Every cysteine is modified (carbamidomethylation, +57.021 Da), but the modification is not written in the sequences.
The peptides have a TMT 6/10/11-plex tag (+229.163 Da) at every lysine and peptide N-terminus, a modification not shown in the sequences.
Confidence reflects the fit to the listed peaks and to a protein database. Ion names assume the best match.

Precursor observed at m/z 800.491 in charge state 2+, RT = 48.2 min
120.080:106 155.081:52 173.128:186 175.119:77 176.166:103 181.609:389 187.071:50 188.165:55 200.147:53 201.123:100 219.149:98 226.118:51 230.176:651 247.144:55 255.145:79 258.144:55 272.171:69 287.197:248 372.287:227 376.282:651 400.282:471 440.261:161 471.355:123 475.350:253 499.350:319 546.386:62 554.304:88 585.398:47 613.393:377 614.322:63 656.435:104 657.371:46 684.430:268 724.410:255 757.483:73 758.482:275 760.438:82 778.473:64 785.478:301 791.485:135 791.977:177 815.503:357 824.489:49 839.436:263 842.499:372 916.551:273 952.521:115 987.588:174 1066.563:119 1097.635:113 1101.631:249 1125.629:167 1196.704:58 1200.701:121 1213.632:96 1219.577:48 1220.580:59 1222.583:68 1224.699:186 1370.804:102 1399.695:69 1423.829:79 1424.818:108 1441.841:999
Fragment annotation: y1 +K = 376.282, y2 +V = 475.350, y4 +PW = 758.482, y5 +G = 815.503, y6 +T = 916.551, y7 +A = 987.588, y8 +N = 1101.631, y9 +V = 1200.701, b1 +G = 287.197, b2 +L = 400.282, b3 +V = 499.350, b4 +N = 613.393, b5 +A = 684.430, b6 +T = 785.478, b7 +G = 842.499, b9 +PW = 1125.629, b10 +V = 1224.699, b7-H2O = 824.489, a2 = 372.287, a3 = 471.355, a4 = 585.398, a5 = 656.435, a6 = 757.483, a9 = 1097.635, a10 = 1196.704, precursor-H2O^2+ = 791.485, precursor-NH3^2+ = 791.977, int. GP = 155.081
Match: GLVNATGPWVK
Probability correct: 0.99
Alternatives: none close
Chemical formula: C69[13C]8H124N16[15N]2O18; Theoretical neutral mass: 1598.9550 Da; Bonds covered: 9 of 10; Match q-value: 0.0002; Species: Escherichia coli; Stretches of unproven order: P8-W9

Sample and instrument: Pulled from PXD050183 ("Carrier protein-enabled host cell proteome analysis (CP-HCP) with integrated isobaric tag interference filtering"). Species of origin: Escherichia coli. Conditions of this sample: strain: DH5-alpha; material: cell lysate digest; medium: LB broth. For digestion, trypsin was used. The peptide ions were fragmented by HCD; the mass spectrometer was Orbitrap Fusion.